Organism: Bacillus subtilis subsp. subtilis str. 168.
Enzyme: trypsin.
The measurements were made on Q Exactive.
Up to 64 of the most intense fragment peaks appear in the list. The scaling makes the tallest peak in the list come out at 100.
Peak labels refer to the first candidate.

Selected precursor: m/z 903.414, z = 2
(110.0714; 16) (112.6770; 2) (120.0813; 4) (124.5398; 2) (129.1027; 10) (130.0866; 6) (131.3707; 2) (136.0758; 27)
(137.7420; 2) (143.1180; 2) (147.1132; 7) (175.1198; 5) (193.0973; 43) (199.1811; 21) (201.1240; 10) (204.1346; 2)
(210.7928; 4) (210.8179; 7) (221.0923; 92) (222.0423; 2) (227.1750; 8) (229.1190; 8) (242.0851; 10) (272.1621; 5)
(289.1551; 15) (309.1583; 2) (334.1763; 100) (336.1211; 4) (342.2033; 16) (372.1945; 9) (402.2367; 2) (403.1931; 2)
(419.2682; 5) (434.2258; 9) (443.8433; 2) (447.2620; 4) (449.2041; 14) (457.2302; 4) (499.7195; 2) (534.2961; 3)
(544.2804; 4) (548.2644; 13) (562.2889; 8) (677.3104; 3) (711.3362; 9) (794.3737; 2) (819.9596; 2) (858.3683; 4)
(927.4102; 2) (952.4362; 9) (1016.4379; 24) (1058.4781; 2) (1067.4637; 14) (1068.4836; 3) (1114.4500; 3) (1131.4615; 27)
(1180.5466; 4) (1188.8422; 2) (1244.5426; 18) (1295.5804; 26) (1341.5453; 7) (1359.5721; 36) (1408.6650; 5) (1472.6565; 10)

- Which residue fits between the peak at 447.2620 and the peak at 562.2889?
  gap=115.0269; residue=aspartate (D); residue mass=115.0269

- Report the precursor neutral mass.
  1804.813 Da = 2 × (m/z − 1.00728).

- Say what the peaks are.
  b3 334.1763 | b2 221.0923 | a2 193.0973 | y12 1359.5721 | Y immonium 136.0758 | y10 1131.4615 | y12-CH4SO 1295.5804 | y9 1016.4379 | int LI-CO 199.1811 | y11 1244.5426 | int LID 342.2033 | y10-CH4SO 1067.4637 | y5 548.2644 | y1-H2O 129.1027 | int ID-CO 201.1240 | y13 1472.6565 | y6 711.3362 | y4 434.2258 | y9-CH4SO 952.4362 | int ID 229.1190 | int LI 227.1750 | b5 562.2889 | y1 147.1132 | y1-NH3 130.0866 | y13-CH4SO 1408.6650 | a4 419.2682 | int IDLD 457.2302 | y7 858.3683 | b4 447.2620 | y11-CH4SO 1180.5466 | b5-H2O 544.2804 | y10-NH3 1114.4500 | a5 534.2961 | y7-CH4SO 794.3737 | y9-H2O++ 499.7195

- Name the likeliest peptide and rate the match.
  1. GYLIDLDGTM[+15.9949]YNGTEK: 99%